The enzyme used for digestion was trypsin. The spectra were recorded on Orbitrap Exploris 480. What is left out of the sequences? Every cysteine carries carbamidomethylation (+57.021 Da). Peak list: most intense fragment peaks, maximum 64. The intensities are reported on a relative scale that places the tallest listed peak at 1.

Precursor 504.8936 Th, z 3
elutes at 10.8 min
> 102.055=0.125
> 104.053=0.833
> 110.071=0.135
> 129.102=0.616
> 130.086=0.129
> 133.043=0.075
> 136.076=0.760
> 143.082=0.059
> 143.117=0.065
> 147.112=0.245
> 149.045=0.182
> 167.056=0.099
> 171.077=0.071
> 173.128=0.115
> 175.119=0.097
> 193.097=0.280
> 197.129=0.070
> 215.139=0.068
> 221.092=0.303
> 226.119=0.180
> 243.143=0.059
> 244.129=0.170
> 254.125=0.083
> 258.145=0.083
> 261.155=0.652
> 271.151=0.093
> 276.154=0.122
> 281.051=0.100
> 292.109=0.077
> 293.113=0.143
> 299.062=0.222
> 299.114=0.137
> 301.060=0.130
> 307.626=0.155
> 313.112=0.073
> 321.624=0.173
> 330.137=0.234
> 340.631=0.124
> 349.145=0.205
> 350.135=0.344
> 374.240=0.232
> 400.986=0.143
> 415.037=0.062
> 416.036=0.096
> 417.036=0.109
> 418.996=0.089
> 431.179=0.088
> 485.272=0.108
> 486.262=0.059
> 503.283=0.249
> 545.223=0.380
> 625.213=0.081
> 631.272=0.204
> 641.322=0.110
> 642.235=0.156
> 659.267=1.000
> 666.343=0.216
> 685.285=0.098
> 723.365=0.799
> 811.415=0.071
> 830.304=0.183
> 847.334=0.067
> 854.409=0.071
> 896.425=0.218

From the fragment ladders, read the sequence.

For the precursor at m/z 504.8936 in charge state 3+, the neutral mass is 1511.659 Da.

y series, reading in from the C-terminus, initial value water plus a proton (19.018):
y1 147.112: +128.094 = K
y2 261.155: +114.043 = N
y3 374.240: +113.085 = L/I
y4 503.283: +129.043 = E
y5 666.343: +163.060 = Y
y6 723.365: +57.022 = G
y7 854.409: +131.044 = M
From: last y ion; to: whole peptide (MH+); difference: 658.26 = an unresolved gap

Stepping through the b ions from the N-terminus, beginning from a proton (1.007):
b2 271.151: +270.144 = maybe N + R; order not shown
b3 431.179: +160.028 = C(+57.02)
b4 545.223: +114.044 = N
b5 659.267: +114.044 = N
b7 847.334: +188.067 = maybe G + M, or S + T; order not shown

The steps fix <270.144>CNNMGYELNK, where a mass stands for residues that they leave open. Read L as L or I.

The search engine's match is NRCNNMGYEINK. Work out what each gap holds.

NR accounts for the 270.144 gap (calc. 270.144).
Peptide mass: 1511.661 Da (calculated).

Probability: 99%
Fragment matches: 659.267 = b5; 104.053 = immonium M; 723.365 = y6; 136.076 = immonium Y; 261.155 = y2; 129.102 = y1-H2O; 545.223 = b4; 350.135 = int(GYE); 221.092 = int(GY); 193.097 = int(GY-CO); 503.283 = y4; 147.112 = y1; 330.137 = b5^2; 374.240 = y3; 666.343 = y5; 631.272 = a5; 830.304 = b7-NH3; 321.624 = b5-NH3^2; 244.129 = y2-NH3; 642.235 = b5-NH3; 293.113 = int(YE); 130.086 = y1-NH3; 102.055 = immonium E; 485.272 = y4-H2O; 271.151 = b2; 431.179 = b3; 254.125 = b2-NH3; 133.043 = immonium C(cam); 854.409 = y7; 847.334 = b7; 243.143 = y2-H2O